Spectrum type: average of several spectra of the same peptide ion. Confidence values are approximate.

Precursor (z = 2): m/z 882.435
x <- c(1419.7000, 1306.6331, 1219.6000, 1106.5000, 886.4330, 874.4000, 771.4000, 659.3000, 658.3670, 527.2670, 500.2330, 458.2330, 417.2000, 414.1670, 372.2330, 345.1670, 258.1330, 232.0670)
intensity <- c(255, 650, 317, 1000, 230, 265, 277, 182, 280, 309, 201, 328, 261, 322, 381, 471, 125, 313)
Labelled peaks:
ion	m/z
y3 +PQK	372.2330
y7	771.4000
y8 +D	886.4330
y10 +GY	1106.5000
y11 +L	1219.6000
y12 +S	1306.6331
y13 +I	1419.7000
b2 +AC[Carbamidomethyl]	232.0670
b3 +L	345.1670
b4 +I	458.2330
b6 +SL	658.3670
b5-18	527.2670
Peptide call: AC[Carbamidomethyl]LISLGYDIGNDPQK, firm, 99%
PTMs: carbamidomethylation on C2 | Molecular formula: C76H122N20O26S | Backbone bonds with an ion: 8 of 15

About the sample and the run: The sample derives from Rattus norvegicus. Fragmentation was carried out by CID.